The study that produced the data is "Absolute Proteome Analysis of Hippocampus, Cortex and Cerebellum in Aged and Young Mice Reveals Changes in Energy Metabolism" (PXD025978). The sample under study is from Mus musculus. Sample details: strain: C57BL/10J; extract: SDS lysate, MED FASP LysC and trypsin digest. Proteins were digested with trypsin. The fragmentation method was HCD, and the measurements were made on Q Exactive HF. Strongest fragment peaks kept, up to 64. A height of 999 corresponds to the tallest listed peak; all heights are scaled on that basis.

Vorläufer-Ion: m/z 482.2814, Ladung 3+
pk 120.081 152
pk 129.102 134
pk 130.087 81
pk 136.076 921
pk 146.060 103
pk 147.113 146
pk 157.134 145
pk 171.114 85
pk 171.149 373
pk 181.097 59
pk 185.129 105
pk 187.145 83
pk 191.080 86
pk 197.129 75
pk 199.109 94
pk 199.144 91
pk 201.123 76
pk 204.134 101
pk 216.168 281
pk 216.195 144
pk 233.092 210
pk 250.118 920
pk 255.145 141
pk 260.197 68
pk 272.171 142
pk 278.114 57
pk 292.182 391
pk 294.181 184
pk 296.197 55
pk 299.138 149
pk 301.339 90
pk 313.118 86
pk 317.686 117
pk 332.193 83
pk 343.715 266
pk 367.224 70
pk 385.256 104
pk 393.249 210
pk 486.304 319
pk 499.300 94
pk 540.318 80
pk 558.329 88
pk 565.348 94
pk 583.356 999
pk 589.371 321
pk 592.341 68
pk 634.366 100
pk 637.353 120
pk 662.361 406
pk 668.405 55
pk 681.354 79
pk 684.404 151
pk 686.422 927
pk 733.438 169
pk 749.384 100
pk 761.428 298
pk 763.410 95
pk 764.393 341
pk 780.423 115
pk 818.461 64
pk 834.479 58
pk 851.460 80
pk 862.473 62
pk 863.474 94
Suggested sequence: GTRLAYVTPTIPR
How sure: firm, 99%
Mods: none | Calculated mass: 1443.8198 Da | Error: +1.8 ppm | Cleavages seen: 7 of 12 | Precursor neutral mass: 1443.822 Da | Order not shown by the fragments: G1-A5, P12-R13
Peaks accounted for: 272.171 = y2, 385.256 = y3, 486.304 = y4, 583.356 = y5, 292.182 = y5++, 684.404 = y6, 499.300 = b5, 662.361 = b6, 761.428 = b7, 862.473 = b8, 255.145 = y2-NH3, 565.348 = y5-H2O, 634.366 = a6, 733.438 = a7, 834.479 = a8, 136.076 = immonium Y